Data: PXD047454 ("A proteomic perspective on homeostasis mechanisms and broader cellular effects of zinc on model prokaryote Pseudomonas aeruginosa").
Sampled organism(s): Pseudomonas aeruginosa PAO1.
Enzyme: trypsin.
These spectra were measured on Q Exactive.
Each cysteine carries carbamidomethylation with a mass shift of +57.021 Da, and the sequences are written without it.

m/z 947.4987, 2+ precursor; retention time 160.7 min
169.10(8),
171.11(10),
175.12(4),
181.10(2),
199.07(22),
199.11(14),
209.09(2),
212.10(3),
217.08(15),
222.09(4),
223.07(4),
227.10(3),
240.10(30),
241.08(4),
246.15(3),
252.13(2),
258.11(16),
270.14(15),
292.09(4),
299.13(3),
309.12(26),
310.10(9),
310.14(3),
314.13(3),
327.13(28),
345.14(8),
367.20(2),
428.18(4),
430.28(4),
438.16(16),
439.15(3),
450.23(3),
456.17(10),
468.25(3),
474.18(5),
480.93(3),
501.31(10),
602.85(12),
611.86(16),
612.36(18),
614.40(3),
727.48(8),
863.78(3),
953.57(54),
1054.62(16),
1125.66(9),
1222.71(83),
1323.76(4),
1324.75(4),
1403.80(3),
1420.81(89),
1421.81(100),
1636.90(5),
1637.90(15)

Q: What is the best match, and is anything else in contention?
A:
1) EQSEPTPATPELLAALAR | very high, 99%

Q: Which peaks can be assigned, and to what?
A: 175.12 = y1 | 246.15 = y2 | 430.28 = y4 | 501.31 = y5 | 614.40 = y6 | 727.48 = y7 | 953.57 = y9 | 1054.62 = y10 | 1125.66 = y11 | 1222.71 = y12 | 611.86 = y12++ | 1323.76 = y13 | 1420.81 = y14 | 1636.90 = y16 | 258.11 = b2 | 345.14 = b3 | 474.18 = b4 | 602.85 = y12-H2O++ | 1403.80 = y14-NH3 | 240.10 = b2-H2O | 241.08 = b2-NH3 | 327.13 = b3-H2O | 456.17 = b4-H2O | 169.10 = PA internal | 171.11 = PT-CO internal | 181.10 = PT-H2O internal | 199.07 = SE-H2O internal | 199.11 = PT internal | 209.09 = EP-H2O internal | 217.08 = SE internal | 227.10 = EP internal | 252.13 = TPA-H2O internal | 270.14 = TPA internal | 314.13 = SEP internal | 367.20 = PTPA internal | 468.25 = PTPAT internal | 612.36 = y12++ iso1 | 1421.81 = y14 iso1